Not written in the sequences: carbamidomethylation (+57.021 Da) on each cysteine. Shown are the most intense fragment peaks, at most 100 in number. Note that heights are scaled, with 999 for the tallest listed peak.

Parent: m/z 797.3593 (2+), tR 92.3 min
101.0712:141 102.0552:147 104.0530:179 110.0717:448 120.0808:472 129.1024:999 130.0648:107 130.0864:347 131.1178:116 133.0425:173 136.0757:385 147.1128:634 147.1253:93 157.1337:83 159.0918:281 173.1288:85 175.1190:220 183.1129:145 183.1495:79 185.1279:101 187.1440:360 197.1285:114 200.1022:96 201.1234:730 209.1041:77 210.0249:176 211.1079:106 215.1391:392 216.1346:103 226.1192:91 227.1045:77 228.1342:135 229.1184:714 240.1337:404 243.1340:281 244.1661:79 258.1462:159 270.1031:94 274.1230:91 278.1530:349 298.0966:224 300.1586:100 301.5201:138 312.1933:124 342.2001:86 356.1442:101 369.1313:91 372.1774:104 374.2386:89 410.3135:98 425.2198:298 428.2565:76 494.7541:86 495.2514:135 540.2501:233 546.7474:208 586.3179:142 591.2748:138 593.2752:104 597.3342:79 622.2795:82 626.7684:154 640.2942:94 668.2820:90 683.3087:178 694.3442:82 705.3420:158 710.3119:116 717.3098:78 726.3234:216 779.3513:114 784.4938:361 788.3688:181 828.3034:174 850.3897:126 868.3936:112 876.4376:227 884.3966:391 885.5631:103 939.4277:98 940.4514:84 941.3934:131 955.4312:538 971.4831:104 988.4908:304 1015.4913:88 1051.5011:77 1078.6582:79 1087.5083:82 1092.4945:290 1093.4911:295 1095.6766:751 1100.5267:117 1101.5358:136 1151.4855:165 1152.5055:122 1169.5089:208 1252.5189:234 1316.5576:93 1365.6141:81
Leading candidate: EVICHASAWDFMK, almost certain, 99%
Chemical formula: C71H104N18O20S2; Theoretical neutral mass: 1592.7116 Da; Bond coverage: 10 of 12; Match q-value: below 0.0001; Order not fixed by the main ion series: E1-V2, S7-A8
Fragment assignments: y1+ 147.11; y2+ 278.15; y3+ 425.22; y4+ 540.25; y5+ 726.32; y7+ 884.40; y8+ 955.43; y9+ 1092.49; y9++ 546.75; y10+ 1252.52; y10++ 626.77; y11+ 1365.61; y11++ 683.31; b2+ 229.12; b3+ 342.20; b8+ 868.39; b10+ 1169.51; b11+ 1316.56; y1-H2O+ 129.10; y1-NH3+ 130.09; b2-H2O+ 211.11; b7-H2O+ 779.35; b8-H2O+ 850.39; b10-H2O+ 1151.49; a1+ 102.06; a2+ 201.12; parent-H2O++ 788.37; int(HA) 209.10; int(CH-CO) 270.10; int(IC) 274.12; int(CH) 298.10; int(CHA) 369.13; immonium M 104.05; immonium H 110.07; immonium F 120.08; immonium C(cam) 133.04; immonium W 159.09; y9+ isotope 1093.49
Another precursor seems to contribute: LEEKPLTPSLLNLK (2+, m/z 797.97): b2+ 243.13; b3+ 372.18; y3+ 374.24; y7+ 784.49; y10+ 1095.68

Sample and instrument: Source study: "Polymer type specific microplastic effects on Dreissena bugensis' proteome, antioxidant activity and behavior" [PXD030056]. Organism of origin: Dreissena rostriformis bugensis. Sample details: material: digestive gland. The proteins had been digested by trypsin. Instrument: Q Exactive HF-X.